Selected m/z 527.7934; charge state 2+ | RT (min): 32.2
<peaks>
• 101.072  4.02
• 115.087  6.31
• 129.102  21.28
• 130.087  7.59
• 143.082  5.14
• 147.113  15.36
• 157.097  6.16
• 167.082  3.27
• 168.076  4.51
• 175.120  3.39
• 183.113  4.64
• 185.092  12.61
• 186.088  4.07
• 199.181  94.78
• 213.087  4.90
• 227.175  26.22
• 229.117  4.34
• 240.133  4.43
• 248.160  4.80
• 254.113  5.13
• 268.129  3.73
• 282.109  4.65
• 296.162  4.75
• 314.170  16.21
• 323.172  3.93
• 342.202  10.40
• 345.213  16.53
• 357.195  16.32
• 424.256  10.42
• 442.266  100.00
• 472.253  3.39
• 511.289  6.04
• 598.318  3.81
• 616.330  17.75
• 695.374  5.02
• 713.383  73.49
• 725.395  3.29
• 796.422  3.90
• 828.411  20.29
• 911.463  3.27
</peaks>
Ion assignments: 147.113 [y1+]; 248.160 [y2+]; 345.213 [y3+]; 442.266 [y4+]; 616.330 [y6+]; 713.383 [y7+]; 357.195 [y7++]; 828.411 [y8+]; 227.175 [b2+]; 342.202 [b3+]; 129.102 [y1-H2O+]; 130.087 [y1-NH3+]; 424.256 [y4-H2O+]; 511.289 [y5-H2O+]; 598.318 [y6-H2O+]; 695.374 [y7-H2O+]; 199.181 [a2+]; 157.097 [internal PS-CO]; 167.082 [internal PS-H2O]; 185.092 [internal PS]; 213.087 [internal DP]; 229.117 [internal LD]; 296.162 [internal PPT]
Proposed peptide: LLDPSSPPTK 99%
Calculated monoisotopic mass: 1053.5706 Da; Mass error: +1.5 ppm; Intensity explained: 85%; Source protein: Ragulator complex protein LAMTOR1 (LAMTOR1, Q6IAA8); Protein positions: 22-31; Neutral mass: 1053.572 Da

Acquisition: Biological source: Homo sapiens. Recorded for this sample: material: primary macrophages; treatment: uninfected; time: 6 h; extract: phosphopeptide enrichment (iron affinity); method: Q Exactive positive DDA top10 HCD, 110 min gradient. Fragment ions were generated by HCD.